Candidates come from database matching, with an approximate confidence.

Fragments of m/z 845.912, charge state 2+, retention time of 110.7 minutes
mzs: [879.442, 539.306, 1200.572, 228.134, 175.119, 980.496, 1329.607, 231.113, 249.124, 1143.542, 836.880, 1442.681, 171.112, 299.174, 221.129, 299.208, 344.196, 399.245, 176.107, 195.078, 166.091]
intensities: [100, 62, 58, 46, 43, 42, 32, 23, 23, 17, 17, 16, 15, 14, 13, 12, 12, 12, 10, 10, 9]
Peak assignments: 175.119 is y_1 | 221.129 is a_2 | 228.134 is LN internal | 231.113 is b_2-H2O | 249.124 is b_2 | 344.196 is b_3-H2O | 539.306 is y_4 | 879.442 is y_7 | 980.496 is y_8 | 1143.542 is y_9 | 1200.572 is y_10 | 1329.607 is y_11 | 1442.681 is y_12
Assignment: FTLEGYTPQDHLNR, firm
Mods: none
Theoretical neutral mass: 1689.8111 Da
Explained intensity: 83%
Cleavages seen: 8 of 13
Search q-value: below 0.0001
From protein: Esterase EstA (estA, O33407)
Location: 593-606
Order taken from the database: F1-T2, P8-D10, H11-N13

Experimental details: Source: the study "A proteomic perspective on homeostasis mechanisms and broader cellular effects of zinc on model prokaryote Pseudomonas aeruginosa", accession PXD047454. The specimen is from Pseudomonas aeruginosa PAO1. Sample details: material: cells; medium: M9 minimal medium; time: 16 h (mid-log phase). Peptides were produced with trypsin as the protease. Instrument = Q Exactive.